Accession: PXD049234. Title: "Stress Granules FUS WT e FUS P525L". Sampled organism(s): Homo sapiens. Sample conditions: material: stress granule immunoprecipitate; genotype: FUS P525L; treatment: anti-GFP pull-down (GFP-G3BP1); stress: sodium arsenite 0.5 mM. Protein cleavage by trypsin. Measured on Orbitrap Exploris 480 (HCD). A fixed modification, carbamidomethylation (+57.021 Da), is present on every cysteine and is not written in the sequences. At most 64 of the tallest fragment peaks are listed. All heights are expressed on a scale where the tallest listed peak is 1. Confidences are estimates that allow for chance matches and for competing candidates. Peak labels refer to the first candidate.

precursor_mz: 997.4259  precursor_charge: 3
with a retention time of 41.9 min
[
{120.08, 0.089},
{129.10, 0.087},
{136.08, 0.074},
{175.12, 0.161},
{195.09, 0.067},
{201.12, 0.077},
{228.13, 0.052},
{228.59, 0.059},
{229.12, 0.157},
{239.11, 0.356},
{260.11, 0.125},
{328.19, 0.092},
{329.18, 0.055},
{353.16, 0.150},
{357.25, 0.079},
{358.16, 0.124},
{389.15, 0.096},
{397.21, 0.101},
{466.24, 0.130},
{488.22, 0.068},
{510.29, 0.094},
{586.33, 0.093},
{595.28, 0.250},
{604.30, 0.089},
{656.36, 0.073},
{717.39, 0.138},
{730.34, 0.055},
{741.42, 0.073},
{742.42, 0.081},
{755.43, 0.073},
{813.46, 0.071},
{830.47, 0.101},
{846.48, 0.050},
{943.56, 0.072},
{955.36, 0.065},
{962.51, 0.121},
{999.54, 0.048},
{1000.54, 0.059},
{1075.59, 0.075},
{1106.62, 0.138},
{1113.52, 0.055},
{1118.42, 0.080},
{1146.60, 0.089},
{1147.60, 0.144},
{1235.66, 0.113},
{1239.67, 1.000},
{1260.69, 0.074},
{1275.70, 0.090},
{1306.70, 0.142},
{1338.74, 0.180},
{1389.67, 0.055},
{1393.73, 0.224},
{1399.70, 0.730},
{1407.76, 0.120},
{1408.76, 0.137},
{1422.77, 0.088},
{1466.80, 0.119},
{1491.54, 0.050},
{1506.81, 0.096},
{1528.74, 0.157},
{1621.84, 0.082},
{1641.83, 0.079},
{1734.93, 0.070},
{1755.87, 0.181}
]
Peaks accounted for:
175.12,y1
955.36,y7
1118.42,y8
1491.54,y11
358.16,b3
730.34,b7-H2O
120.08,F immonium
136.08,Y immonium
Candidates:
- (+42.01)-SLDFGSVALPVQNEDEEYDEEDYER | uncertain